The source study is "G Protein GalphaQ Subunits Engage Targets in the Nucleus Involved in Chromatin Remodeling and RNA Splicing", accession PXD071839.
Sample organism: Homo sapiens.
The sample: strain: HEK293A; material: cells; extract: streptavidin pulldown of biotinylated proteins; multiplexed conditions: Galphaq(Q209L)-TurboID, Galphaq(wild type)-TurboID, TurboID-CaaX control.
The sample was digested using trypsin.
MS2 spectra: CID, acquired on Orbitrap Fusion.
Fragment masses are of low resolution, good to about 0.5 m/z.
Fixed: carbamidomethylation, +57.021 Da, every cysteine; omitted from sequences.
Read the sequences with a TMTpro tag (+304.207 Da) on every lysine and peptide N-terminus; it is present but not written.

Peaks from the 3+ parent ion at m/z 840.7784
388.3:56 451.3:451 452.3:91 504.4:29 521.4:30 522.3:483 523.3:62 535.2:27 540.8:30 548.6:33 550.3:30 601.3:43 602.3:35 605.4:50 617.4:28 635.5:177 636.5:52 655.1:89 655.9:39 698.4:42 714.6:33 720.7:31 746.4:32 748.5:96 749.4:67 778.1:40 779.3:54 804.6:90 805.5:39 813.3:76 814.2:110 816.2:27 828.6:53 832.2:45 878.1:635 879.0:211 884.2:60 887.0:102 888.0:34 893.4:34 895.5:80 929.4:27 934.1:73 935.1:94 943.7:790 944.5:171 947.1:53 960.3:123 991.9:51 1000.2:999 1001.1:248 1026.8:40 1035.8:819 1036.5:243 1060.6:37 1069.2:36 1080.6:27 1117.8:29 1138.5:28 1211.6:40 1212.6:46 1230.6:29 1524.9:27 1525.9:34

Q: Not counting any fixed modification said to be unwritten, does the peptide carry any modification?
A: No modification to report.

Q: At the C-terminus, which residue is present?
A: Lysine (K)

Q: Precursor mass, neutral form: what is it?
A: Computed: 2519.313 Da. Method: (m/z − 1.00728) × 3.

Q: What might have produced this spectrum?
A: TDDLTCQQEETFLLAK, probability 0.99

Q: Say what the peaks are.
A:
  451.3 y1
  522.3 y2
  635.5 y3
  748.5 y4
  895.5 y5
  521.4 b2
  1138.5 b7
  698.4 b9 2+
  943.7 b13 2+
  1000.2 b14 2+
  1035.8 b15 2+
  504.4 y2-H2O
  617.4 y3-H2O
  804.6 b11-H2O 2+
  878.1 b12-H2O 2+
  452.3 y1 isotope
  523.3 y2 isotope
  636.5 y3 isotope

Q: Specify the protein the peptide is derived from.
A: Next to BRCA1 gene 1 protein (NBR1, Q14596), residues 500 to 515.